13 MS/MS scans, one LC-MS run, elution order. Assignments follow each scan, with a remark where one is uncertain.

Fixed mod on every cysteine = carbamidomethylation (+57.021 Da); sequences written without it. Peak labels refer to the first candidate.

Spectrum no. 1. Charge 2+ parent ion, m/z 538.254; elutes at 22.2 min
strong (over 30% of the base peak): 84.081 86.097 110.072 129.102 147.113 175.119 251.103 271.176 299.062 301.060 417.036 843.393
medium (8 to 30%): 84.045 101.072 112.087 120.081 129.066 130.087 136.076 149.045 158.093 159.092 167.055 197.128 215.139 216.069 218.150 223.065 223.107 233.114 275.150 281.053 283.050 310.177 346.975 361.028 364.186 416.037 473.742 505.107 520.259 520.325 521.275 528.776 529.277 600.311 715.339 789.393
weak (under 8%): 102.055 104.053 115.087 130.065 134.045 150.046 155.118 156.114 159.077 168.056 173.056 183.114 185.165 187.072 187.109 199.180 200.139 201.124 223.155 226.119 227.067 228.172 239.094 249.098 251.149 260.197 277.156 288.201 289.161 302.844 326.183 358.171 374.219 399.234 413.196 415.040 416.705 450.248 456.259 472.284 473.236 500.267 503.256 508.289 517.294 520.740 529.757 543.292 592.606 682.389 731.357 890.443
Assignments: 134.045 y1 +D | 233.114 y2 +V | 399.234 b3 +RIE | 456.259 b4 +G | 543.292 b5 +S | 600.311 b6 +G | 715.339 b7 +D | 358.171 b7^2 | 843.393 b8 +Q | 413.196 b8-18^2 | 84.045 imm. E-18 | 86.097 imm. L/I | 101.072 imm. Q | 102.055 imm. E | 112.087 imm. R-17
Peptide matches:
  RIEGSGDQVD (good)

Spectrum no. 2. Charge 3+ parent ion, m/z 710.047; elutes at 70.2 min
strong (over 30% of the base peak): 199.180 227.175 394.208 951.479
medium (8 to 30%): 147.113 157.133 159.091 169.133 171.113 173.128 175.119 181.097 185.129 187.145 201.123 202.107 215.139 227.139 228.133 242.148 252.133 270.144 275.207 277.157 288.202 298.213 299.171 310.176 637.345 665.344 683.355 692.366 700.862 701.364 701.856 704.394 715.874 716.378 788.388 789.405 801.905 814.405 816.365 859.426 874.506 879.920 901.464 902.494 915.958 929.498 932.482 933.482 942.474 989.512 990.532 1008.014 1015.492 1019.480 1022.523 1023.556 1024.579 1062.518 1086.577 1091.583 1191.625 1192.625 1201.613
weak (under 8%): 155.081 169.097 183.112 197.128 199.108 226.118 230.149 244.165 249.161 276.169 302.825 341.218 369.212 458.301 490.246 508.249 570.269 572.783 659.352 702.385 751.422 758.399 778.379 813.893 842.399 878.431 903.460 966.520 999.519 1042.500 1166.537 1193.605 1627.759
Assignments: 147.113 y1 +K | 275.207 y2 +K | 751.422 y6 | 1086.577 y9 +STF | 1201.613 y10 +N(+0.98) | 665.344 y11^2 +K | 715.874 y12^2 +T | 801.905 y14^2 +GD | 859.426 y15^2 +D | 915.958 y16^2 +L | 951.479 y17^2 +A | 1008.014 y18^2 +I | 227.175 b2 +II | 298.213 b3 +A | 942.474 y17-18^2 | 999.519 y18-17^2 | 788.388 b15-18^2 | 199.180 a2 | 716.378 y12^2 M+1
Peptide matches:
  IIALDGDTKN(+0.98)STFSELFKK (firm)

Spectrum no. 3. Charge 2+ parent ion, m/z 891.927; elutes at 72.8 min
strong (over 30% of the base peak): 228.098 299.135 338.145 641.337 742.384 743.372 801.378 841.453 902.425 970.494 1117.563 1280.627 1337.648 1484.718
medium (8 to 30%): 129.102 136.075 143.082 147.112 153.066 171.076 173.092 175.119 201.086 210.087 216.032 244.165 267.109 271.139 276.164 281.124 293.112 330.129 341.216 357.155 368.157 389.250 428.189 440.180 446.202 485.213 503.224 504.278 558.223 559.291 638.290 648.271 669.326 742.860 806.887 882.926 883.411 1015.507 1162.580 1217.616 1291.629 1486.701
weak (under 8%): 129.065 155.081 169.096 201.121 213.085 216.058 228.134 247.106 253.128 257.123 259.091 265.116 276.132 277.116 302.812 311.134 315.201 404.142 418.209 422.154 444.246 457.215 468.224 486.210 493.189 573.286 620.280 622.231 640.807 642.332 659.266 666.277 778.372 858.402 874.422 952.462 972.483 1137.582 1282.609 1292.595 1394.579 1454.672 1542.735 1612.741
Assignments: 175.119 y1 +R | 276.164 y2 +T | 389.250 y3 +I | 504.278 y4 +D | 641.337 y5 +H | 742.384 y6 +T | 841.453 y7 +V | 970.494 y8 +E | 1117.563 y9 +F | 559.291 y9^2 | 1280.627 y10 +Y | 1337.648 y11 +G | 669.326 y11^2 | 1484.718 y12 +F | 742.860 y12^2 | 778.372 y13^2 +A | 806.887 y14^2 +G | 171.076 b2 +(+42.01)-GA | 228.098 b3 +G | 299.135 b4 +A | 446.202 b5 +F | 503.224 b6 +G | 153.066 b2-18 | 210.087 b3-18 | 281.124 b4-18 | 428.189 b5-18 | 485.213 b6-18 | 648.271 b7-18 | 143.082 a2 | 271.139 a4 | 418.209 a5 | 882.926 p-18^2 | 883.411 p-17^2 | 129.065 AG internal | 201.121 VT internal | 276.132 GAF internal | 277.116 FE internal | 368.157 FGY internal | 440.180 YFE internal | 136.075 imm. Y
Peptide matches:
  (+42.01)-GAGAFGYFEVTHDITR (tentative)

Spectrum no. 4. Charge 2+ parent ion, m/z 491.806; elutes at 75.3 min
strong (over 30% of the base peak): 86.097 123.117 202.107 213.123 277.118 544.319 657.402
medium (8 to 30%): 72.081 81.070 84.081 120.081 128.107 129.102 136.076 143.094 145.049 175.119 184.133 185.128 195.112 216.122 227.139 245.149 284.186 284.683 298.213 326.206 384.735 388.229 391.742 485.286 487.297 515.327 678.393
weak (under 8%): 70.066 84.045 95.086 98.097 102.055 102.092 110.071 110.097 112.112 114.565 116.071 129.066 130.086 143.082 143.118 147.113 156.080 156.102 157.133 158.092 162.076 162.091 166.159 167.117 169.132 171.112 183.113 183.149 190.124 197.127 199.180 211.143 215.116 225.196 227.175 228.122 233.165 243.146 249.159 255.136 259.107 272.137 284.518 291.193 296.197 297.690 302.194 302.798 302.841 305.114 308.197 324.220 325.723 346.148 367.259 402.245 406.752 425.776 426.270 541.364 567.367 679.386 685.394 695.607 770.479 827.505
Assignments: 175.119 y1 +R | 388.229 y3 +VN | 487.297 y4 +V | 544.319 y5 +G | 657.402 y6 +I | 770.479 y7 +I | 827.505 y8 +G | 156.102 b1 +(+42.01)-L | 213.123 b2 +G | 326.206 b3 +I | 158.092 y1-17 | 272.137 y2-17 | 195.112 b2-18 | 308.197 b3-18 | 128.107 a1 | 185.128 a2 | 298.213 a3 | 72.081 imm. V | 86.097 imm. L/I
Peptide matches:
  (+42.01)-LGIIGVVNR (good)

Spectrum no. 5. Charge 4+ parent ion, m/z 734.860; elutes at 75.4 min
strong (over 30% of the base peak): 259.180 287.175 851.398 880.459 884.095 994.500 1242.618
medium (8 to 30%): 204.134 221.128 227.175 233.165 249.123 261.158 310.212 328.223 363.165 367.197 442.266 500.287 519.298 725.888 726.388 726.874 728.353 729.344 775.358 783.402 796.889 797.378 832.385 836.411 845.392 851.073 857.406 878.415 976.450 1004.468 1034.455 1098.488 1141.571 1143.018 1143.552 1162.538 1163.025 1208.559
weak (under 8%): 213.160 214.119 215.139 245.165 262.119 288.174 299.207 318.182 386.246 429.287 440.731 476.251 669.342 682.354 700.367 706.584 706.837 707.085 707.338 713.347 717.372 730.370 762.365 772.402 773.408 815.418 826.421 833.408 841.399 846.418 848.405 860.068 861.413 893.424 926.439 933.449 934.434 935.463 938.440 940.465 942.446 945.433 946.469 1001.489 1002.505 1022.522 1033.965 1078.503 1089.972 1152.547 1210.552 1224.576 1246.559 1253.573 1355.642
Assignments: 204.134 y2 +GK | 367.197 y3 +Y | 934.434 y7 | 728.353 y11^2 | 796.889 y12^2 +H | 861.413 y13^2 +E | 976.450 y15^2 +TE | 1033.965 y16^2 +D | 1098.488 y17^2 +E | 1162.538 y18^2 +K | 775.358 y18^3 | 851.073 y21^3 +GGI | 884.095 y22^3 +V | 287.175 b2 +(+26.02)-IF | 386.246 b3 +V | 500.287 b5 +GG | 857.406 b21^3 | 1089.972 y17-17^2 | 1210.552 y19-17^2 | 259.180 a2 | 730.370 p-18^4 | 214.119 VGG internal | 299.207 GIK internal
Peptide matches:
  (+26.02)-IFVGGIKEDTEEHHLRDYFEQYGK (fair)

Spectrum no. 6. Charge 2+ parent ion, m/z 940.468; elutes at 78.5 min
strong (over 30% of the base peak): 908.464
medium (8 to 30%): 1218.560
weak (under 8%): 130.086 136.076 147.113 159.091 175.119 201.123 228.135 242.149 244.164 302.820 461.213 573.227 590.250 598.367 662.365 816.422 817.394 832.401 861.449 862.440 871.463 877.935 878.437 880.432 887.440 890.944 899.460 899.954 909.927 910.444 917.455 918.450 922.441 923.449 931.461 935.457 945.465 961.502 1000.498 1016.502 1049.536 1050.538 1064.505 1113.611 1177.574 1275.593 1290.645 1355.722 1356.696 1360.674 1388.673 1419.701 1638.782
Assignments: 175.119 y1 +R | 662.365 y6 | 935.457 y9 +ASD | 1064.505 y10 +E | 1177.574 y11 +L | 1419.701 y13 +EI | 461.213 b3 +(+42.01)-RFD | 590.250 b4 +E | 816.422 b6 +IL | 945.465 b7 +E | 1016.502 b8 +A | 1218.560 b10 +SD | 1275.593 b11 +G | 1388.673 b12 +I | 598.367 y6-64 | 871.463 y9-64 | 917.455 y9-18 | 1000.498 y10-64 | 832.401 y15-18^2 | 573.227 b4-17 | 1360.674 a12 | 908.464 p-64^2 | 931.461 p-18^2 | 918.450 y9-18 M+1
Peptide matches:
  (+42.01)-RFDEILEASDGIM(+15.99)VAR (fair)

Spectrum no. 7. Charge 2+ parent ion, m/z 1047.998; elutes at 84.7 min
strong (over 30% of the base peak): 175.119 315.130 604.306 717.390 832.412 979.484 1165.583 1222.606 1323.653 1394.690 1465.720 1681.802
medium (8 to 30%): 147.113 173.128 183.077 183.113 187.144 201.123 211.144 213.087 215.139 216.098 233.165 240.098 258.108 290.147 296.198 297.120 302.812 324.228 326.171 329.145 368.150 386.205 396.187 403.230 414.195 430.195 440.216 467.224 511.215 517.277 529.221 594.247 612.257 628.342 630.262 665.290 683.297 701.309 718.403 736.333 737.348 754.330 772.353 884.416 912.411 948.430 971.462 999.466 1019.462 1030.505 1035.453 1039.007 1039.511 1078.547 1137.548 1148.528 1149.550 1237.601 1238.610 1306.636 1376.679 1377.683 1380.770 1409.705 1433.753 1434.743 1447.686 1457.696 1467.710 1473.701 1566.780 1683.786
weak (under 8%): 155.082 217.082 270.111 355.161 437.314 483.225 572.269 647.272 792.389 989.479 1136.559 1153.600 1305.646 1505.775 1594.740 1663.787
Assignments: 175.119 y1 +R | 290.147 y2 +D | 403.230 y3 +L | 517.277 y4 +N | 604.306 y5 +S | 717.390 y6 +I | 832.412 y7 +D | 979.484 y8 +F | 1078.547 y9 +V | 1165.583 y10 +S | 1222.606 y11 +G | 1323.653 y12 +T | 1394.690 y13 +A | 1465.720 y14 +A | 1566.780 y15 +T | 1681.802 y16 +D | 258.108 b3 +(+42.01)-GTG | 315.130 b4 +G | 414.195 b5 +V | 529.221 b6 +D | 701.309 b8 +TA | 772.353 b9 +A | 386.205 y3-17 | 1305.646 y12-18 | 1306.636 y12-17 | 1376.679 y13-18 | 1663.787 y16-18 | 989.479 y20-18^2 | 183.077 b2-18 | 240.098 b3-18 | 297.120 b4-18 | 396.187 b5-18 | 511.215 b6-18 | 612.257 b7-18 | 683.297 b8-18 | 754.330 b9-18 | 912.411 b11-18 | 173.128 IS-28 internal | 183.113 IS-18 internal | 201.123 IS internal | 216.098 TGG internal | 217.082 DT internal | 329.145 GGVD internal | 430.195 DISN internal | 1377.683 y13-18 M+1
Peptide matches:
  (+42.01)-GTGGVDTAATGSVFDISNLDR (tentative)

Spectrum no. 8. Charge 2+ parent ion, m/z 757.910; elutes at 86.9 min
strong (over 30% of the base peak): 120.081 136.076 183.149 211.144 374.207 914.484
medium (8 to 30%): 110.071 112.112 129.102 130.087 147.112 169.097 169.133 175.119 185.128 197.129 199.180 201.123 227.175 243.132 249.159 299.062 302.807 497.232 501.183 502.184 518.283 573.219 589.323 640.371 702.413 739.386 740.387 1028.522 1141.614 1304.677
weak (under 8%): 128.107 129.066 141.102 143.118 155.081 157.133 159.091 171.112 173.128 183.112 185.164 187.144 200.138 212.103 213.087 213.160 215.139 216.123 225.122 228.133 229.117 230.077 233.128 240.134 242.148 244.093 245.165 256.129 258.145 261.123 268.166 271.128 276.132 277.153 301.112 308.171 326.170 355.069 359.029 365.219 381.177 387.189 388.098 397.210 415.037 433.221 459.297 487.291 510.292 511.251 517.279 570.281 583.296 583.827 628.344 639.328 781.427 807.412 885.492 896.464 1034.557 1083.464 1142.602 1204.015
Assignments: 147.112 y1 +K | 518.283 y4 +LEE | 589.323 y5 +A | 914.484 y8 +PDL | 1028.522 y9 +N | 1141.614 y10 +I | 1304.677 y11 +Y | 211.144 b2 +(+26.02)-LA | 374.207 b3 +Y | 487.291 b4 +I | 129.102 y1-18 | 130.087 y1-17 | 258.145 y2-18 | 387.189 y3-18 | 896.464 y8-18 | 112.112 a1 | 183.149 a2 | 459.297 a4 | 326.170 PDL internal | 397.210 PDLA internal | 510.292 PDLAL internal | 136.076 imm. Y
Peptide matches:
  (+26.02)-LAYINPDLALEEK (good)

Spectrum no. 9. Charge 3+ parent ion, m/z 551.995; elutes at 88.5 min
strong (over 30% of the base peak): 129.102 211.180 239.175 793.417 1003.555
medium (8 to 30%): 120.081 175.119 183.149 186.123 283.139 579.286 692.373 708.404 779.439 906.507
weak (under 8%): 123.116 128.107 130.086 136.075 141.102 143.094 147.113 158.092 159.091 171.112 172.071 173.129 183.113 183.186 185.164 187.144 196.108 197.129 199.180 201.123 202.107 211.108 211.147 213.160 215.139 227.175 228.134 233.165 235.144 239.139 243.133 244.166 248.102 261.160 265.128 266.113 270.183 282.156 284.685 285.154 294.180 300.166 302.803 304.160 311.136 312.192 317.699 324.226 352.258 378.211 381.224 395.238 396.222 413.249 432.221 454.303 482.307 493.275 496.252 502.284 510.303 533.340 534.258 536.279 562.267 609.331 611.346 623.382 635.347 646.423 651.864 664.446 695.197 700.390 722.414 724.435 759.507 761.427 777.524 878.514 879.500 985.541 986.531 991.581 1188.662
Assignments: 175.119 y1 +R | 304.160 y2 +E | 432.221 y3 +Q | 579.286 y4 +F | 692.373 y5 +I | 793.417 y6 +T | 906.507 y7 +I | 1003.555 y8 +P | 502.284 y8^2 | 1188.662 y10 +GK | 651.864 y11^2 +N | 708.404 y12^2 +I | 239.175 b2 +(+26.02)-LV | 352.258 b3 +I | 158.092 y1-17 | 562.267 y4-17 | 985.541 y8-18 | 986.531 y8-17 | 493.275 y8-18^2 | 317.699 b6-17^2 | 211.180 a2 | 172.071 NG internal | 185.164 VI-28 internal | 186.123 GK internal | 187.144 IT-28 internal | 197.129 IT-18 internal | 213.160 VI internal | 215.139 IT internal | 228.134 IN internal | 233.165 IF-28 internal | 261.160 IF internal | 285.154 ING internal | 294.180 PIT-18 internal | 300.166 NGK internal | 312.192 PIT internal | 413.249 INGK internal | 120.081 imm. F
Peptide matches:
  (+26.02)-LVINGKPITIFQER (good)

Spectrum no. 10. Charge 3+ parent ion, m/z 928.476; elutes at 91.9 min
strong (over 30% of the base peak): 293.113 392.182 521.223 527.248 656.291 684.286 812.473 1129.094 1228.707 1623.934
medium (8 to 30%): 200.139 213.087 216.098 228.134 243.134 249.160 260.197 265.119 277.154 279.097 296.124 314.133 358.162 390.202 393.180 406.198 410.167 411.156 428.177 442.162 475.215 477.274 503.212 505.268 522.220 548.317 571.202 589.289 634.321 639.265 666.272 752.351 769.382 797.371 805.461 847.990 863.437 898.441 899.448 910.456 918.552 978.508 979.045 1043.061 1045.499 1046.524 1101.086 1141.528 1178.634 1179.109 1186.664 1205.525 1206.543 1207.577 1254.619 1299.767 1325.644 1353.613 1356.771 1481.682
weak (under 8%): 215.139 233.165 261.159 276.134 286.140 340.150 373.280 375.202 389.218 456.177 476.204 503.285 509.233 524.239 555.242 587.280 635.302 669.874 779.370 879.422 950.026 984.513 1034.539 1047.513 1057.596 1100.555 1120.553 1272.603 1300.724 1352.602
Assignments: 260.197 y2 +LK | 373.280 y3 +L | 1186.664 y10 | 1299.767 y11 +L | 1623.934 y14 +PNI | 812.473 y14^2 | 847.990 y15^2 +A | 950.026 y17^2 +GF | 1043.061 y19^2 +EG | 1129.094 y21^2 +GD | 1178.634 y22^2 +V | 213.087 b2 +(+26.02)-DA | 314.133 b3 +T | 428.177 b4 +N | 527.248 b5 +V | 1141.528 b22^2 | 1034.539 y19-17^2 | 296.124 b3-18 | 410.167 b4-18 | 411.156 b4-17 | 509.233 b5-18 | 286.140 a3 | 276.134 GFA internal
Peptide matches:
  (+26.02)-DATNVGDEGGFAPNILENKEALELLK (good)

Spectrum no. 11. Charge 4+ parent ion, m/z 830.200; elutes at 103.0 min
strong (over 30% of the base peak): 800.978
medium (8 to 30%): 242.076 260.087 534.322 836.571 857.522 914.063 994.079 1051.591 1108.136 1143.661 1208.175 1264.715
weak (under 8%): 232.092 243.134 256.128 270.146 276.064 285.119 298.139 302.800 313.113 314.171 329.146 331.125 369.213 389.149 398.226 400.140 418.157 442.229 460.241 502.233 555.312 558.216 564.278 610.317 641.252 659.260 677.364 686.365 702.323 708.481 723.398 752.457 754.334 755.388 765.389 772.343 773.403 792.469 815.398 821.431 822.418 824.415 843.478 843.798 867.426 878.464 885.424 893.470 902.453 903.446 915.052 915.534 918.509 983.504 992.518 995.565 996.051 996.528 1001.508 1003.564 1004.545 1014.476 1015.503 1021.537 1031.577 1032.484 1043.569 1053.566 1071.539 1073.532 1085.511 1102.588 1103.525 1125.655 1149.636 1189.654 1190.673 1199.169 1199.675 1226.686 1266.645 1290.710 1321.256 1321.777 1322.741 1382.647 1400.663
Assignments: 708.481 y6 | 836.571 y7 +K | 752.457 y13^2 | 800.978 y14^2 +P | 534.322 y14^3 | 857.522 y15^2 +L | 914.063 y16^2 +I | 994.079 y17^2 +C | 1051.591 y18^2 +D | 1108.136 y19^2 +L | 1143.661 y20^2 +A | 1208.175 y21^2 +E | 1264.715 y22^2 +L | 843.478 y22^3 | 1321.256 y23^2 +L | 260.087 b3 +DGS | 331.125 b4 +A | 418.157 b5 +S | 903.446 b10 | 1032.484 b11 +E | 1103.525 b12 +A | 792.469 y14-17^2 | 1199.169 y21-18^2 | 242.076 b3-18 | 313.113 b4-18 | 558.216 b7-18 | 659.260 b8-18 | 772.343 b9-18 | 885.424 b10-18 | 1014.476 b11-18 | 1085.511 b12-18 | 232.092 a3 | 243.134 LE internal | 276.064 DC internal | 314.171 LEA internal | 389.149 LDC internal | 442.229 PTDK internal | 502.233 LDCI internal | 1199.675 y21-18^2 M+1
Peptide matches:
  DGSASGTTLLEALDCILPPTRPTDKPLRLPL (firm)

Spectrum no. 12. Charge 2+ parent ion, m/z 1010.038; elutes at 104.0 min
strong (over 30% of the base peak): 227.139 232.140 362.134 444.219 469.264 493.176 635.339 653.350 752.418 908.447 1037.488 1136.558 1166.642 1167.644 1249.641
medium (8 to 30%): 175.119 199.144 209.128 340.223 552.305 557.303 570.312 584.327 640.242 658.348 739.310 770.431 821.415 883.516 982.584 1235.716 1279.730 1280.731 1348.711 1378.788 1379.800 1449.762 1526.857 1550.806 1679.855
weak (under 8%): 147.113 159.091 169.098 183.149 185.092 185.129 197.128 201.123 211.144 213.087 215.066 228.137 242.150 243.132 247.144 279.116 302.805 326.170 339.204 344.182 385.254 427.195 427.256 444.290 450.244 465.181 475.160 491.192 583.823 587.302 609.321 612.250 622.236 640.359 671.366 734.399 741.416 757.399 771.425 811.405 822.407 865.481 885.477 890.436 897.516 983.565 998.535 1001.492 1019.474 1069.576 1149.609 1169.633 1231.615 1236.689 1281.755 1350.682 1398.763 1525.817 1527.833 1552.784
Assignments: 175.119 y1 +R | 232.140 y2 +G | 444.219 y4 +PD | 557.303 y5 +L | 658.348 y6 +T | 821.415 y7 +Y | 908.447 y8 +S | 1037.488 y9 +E | 1136.558 y10 +V | 1249.641 y11 +L | 1348.711 y12 +V | 1449.762 y13 +T | 1550.806 y14 +T | 1679.855 y15 +E | 227.139 b2 +(+42.01)-LA | 340.223 b3 +L | 469.264 b4 +E | 570.312 b5 +T | 671.366 b6 +T | 770.431 b7 +V | 883.516 b8 +L | 982.584 b9 +V | 427.195 y4-17 | 890.436 y8-18 | 1019.474 y9-18 | 209.128 b2-18 | 552.305 b5-18 | 653.350 b6-18 | 752.418 b7-18 | 199.144 a2 | 183.149 LP-28 internal | 185.092 PD-28 internal | 185.129 AL internal | 201.123 TV internal | 211.144 LP internal | 213.087 PD internal | 243.132 LE internal | 326.170 LPD internal | 344.182 LET internal
Peptide matches:
  (+42.01)-LALETTVLVESYTLPDGR (good)

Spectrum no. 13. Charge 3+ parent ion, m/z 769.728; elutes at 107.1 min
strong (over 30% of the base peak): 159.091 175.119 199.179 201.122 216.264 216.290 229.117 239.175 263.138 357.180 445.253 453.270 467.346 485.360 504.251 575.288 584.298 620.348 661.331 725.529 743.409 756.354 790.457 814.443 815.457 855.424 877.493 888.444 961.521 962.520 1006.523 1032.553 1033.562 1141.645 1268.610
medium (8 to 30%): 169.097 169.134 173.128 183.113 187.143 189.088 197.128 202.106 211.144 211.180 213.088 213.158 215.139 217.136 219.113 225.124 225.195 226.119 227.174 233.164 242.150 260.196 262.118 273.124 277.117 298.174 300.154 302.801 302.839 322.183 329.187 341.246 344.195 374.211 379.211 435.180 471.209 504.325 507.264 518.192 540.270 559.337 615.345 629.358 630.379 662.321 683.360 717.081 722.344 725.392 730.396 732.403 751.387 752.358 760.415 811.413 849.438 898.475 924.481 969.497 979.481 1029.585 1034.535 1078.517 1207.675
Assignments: 175.119 y1 +R | 322.183 y2 +F | 379.211 y3 +G | 507.264 y4 +Q | 620.348 y5 +L | 790.457 y7 +GL | 877.493 y8 +S | 1006.523 y9 +E | 1268.610 y11 +DF | 239.175 b2 +(+26.02)-VL | 453.270 b4 +VD | 756.354 b7 +MDG | 855.424 b8 +V | 661.331 y12-18^2 | 211.180 a2
Peptide matches:
  (+26.02)-VLVDMDGVLADFESGLLQGFR (good)

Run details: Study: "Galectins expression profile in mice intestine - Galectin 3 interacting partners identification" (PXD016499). The sample derives from Mus musculus. Jejunum enterocyte lysates (Triton X-100/NP40); lactose-agarose pull-down with on-bead trypsin/LysC digestion, or Gal3-His Ni-NTA pull-down, SDS-PAGE band, in-gel digestion, StageTip desalting; nanoLC-MS/MS on Q Exactive HF-X or Orbitrap Fusion. Experimental condition: strain: C57BL/6; material: jejunum enterocytes. Proteolytic enzyme: trypsin. Dissociation method: HCD.